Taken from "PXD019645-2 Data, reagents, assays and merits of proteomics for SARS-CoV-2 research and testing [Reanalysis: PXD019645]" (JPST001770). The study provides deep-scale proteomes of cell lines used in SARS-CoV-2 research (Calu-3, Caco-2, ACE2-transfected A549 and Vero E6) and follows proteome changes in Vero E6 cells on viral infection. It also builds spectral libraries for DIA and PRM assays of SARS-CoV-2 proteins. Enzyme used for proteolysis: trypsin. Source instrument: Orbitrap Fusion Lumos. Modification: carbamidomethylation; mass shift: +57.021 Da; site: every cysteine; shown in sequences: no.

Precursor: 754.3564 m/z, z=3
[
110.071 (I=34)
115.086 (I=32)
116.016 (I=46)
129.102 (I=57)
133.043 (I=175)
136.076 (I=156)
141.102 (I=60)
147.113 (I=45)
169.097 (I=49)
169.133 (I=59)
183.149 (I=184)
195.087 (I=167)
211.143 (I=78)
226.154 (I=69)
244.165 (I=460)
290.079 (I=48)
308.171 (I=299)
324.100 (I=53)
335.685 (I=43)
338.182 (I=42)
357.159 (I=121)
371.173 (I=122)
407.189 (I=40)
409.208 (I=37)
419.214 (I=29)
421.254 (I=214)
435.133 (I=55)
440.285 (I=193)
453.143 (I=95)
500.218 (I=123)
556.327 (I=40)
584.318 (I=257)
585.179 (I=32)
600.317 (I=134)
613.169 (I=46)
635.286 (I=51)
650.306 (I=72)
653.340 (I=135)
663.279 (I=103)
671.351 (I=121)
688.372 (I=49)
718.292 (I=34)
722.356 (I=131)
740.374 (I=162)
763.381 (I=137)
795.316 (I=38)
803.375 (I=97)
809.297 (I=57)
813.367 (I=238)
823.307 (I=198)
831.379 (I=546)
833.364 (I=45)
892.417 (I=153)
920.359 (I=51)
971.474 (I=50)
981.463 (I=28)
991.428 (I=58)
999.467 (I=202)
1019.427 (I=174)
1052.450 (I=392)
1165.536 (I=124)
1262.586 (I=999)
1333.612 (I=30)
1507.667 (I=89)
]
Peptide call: GHLLYSCPAPLCEYCPVPK [0.99]
Modified residues: only the fixed ones
Calculated mass: 2260.0479 Da
Precursor mass error: -0.2 ppm
Cleavages seen: 15 of 18
Order not shown by the fragments: G1-H2, P8-A9, P16-V17
Marked peaks: [(110.07, "imm(H)"), (129.10, "y1-H2O"), (133.04, "imm(C(cam))"), (136.08, "imm(Y)"), (141.10, "int PA-CO"), (147.11, "y1"), (169.10, "int PA"), (183.15, "int PL-CO"), (195.09, "b2"), (211.14, "int PL"), (226.15, "y2-H2O"), (244.17, "y2"), (290.08, "int CE"), (308.17, "b3"), (324.10, "int YC"), (357.16, "int CPV"), (371.17, "int PLC"), (407.19, "b7-H2O(2+)"), (421.25, "b4"), (435.13, "int CEY-H2O"), (440.29, "y4"), (453.14, "int CEY"), (500.22, "int PLCE"), (556.33, "a5"), (584.32, "b5"), (600.32, "y5"), (613.17, "int CEYC"), (653.34, "b6-H2O"), (663.28, "int PLCEY"), (671.35, "b6"), (763.38, "y6"), (813.37, "b7-H2O"), (823.31, "int PLCEYC"), (831.38, "b7"), (892.42, "y7"), (971.47, "a9"), (981.46, "b9-H2O"), (999.47, "b9"), (1052.45, "y8"), (1165.54, "y9"), (1262.59, "y10")]